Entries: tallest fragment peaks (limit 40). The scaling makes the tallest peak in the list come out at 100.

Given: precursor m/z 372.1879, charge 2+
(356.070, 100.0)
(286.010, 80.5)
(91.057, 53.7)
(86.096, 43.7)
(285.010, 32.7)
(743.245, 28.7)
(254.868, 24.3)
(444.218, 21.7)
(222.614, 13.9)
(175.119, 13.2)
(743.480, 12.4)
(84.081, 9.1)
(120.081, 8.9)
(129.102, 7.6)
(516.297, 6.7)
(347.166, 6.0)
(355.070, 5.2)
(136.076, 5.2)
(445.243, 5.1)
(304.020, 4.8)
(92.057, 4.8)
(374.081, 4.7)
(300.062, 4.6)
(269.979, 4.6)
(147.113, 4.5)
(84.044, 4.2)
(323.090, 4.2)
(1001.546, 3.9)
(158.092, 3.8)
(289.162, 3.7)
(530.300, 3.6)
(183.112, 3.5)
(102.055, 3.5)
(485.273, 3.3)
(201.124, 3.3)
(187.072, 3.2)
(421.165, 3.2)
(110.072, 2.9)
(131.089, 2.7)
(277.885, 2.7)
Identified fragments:
imm E-H2O	84.044
imm L/I	86.096
a1	102.055
y1-NH3	158.092
y1	175.119
b2	187.072
y4^2+	222.614
y3	347.166
y4	444.218
Ranked matches:
1) EGLPGDR [good, 90%]
Matched intensity: 20% | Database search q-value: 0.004 | Protein match: Collagen alpha-2(IV) chain (COL4A2, P08572) | Position in protein: 862-868 | Taxon: Homo sapiens | Measured neutral mass: 742.361 Da

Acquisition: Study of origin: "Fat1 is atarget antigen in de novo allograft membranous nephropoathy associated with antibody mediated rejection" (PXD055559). This sample is of Homo sapiens origin. Experimental condition: material: kidney allograft glomeruli (laser-microdissected, FFPE). Protease: trypsin. Instrument of acquisition: Q Exactive.